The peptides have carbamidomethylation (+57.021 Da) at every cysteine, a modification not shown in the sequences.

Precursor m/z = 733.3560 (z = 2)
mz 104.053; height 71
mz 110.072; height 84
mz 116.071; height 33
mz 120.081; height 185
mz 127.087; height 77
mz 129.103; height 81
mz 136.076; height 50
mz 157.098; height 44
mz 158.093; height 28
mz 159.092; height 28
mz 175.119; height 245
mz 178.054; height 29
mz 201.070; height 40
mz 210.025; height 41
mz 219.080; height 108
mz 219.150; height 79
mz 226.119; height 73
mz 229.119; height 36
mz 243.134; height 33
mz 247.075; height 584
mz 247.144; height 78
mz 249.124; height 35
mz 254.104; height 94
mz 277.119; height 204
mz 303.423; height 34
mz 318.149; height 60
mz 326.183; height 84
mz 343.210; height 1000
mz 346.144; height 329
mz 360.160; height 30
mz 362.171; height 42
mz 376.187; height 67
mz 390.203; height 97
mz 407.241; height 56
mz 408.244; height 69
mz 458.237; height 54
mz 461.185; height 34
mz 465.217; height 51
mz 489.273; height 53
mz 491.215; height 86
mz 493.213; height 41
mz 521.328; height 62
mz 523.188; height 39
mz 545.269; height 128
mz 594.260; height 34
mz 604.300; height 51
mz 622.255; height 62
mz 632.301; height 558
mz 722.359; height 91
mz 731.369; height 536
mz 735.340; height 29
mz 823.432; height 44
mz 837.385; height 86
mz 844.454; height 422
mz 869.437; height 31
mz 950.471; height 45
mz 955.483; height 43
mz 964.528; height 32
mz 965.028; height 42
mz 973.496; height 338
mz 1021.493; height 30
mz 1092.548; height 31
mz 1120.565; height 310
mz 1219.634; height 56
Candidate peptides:
* MDVFELVSSDPAR - 0.99
Modifications: none; Elemental formula: C63H100N16O22S; Calculated monoisotopic mass: 1464.6919 Da; Cleavages seen: 10 of 12; From protein: Antitoxin Xre/MbcA/ParS-like toxin-binding domain-containing protein (NITINOP_0539, A0A0S4KT65); Residues: 114-126; Measured neutral mass: 1464.697 Da; Order taken from the database: M1-D2, P11-A12
What each peak is: y3 = 343.210 | b2 = 247.075 | y6 = 632.301 | y7 = 731.369 | y8 = 844.454 | y9 = 973.496 | b3 = 346.144 | y10 = 1120.565 | y1 = 175.119 | internal FE = 277.119 | imm(F) = 120.081 | y5 = 545.269 | a2 = 219.080 | internal FEL = 390.203 | internal DVFE = 491.215 | y3-NH3 = 326.183 | internal VF-CO = 219.150 | internal VF = 247.144 | imm(M) = 104.053 | internal VFE = 376.187 | b5 = 622.255 | a3 = 318.149 | y11 = 1219.634 | y4 = 458.237 | internal VFEL = 489.273 | a4 = 465.217 | y9-H2O = 955.483 | internal DVF = 362.171 | b4 = 493.213 | internal FE-CO = 249.124 | a5 = 594.260 | internal EL = 243.134 | b6 = 735.340 | y1-NH3 = 158.093

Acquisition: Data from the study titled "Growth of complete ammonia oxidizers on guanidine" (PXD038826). Organism: Candidatus Nitrospira inopinata. Proteins were cut into peptides with trypsin. The instrument was Q Exactive HF, and the fragmentation method was HCD.